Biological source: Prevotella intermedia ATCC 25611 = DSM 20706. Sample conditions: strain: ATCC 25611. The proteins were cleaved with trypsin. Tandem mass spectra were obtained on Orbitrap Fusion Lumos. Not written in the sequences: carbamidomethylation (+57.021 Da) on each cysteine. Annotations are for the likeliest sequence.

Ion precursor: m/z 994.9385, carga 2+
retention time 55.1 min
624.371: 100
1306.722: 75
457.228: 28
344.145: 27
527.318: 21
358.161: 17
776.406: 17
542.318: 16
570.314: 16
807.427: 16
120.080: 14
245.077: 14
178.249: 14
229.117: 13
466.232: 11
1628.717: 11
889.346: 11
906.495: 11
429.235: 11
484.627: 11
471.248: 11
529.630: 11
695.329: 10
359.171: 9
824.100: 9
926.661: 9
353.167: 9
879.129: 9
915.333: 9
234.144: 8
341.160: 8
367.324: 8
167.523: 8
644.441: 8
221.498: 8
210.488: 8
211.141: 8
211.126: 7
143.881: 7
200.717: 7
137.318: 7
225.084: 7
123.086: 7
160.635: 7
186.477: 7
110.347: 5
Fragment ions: [(234.14, "y2 +SK"), (466.23, "y4 +MT"), (807.43, "y7 +LDI"), (906.50, "y8 +V")]
Best hit: DAMNEM(ox)DIM(ox)VLDIMTSK - 50%; DAM(ox)NEM(ox)DIMVLDIMTSK - 25%; DAM(ox)NEMDIM(ox)VLDIMTSK - 15%
The fragments leave the site open.
Neutral mass: 1987.862 Da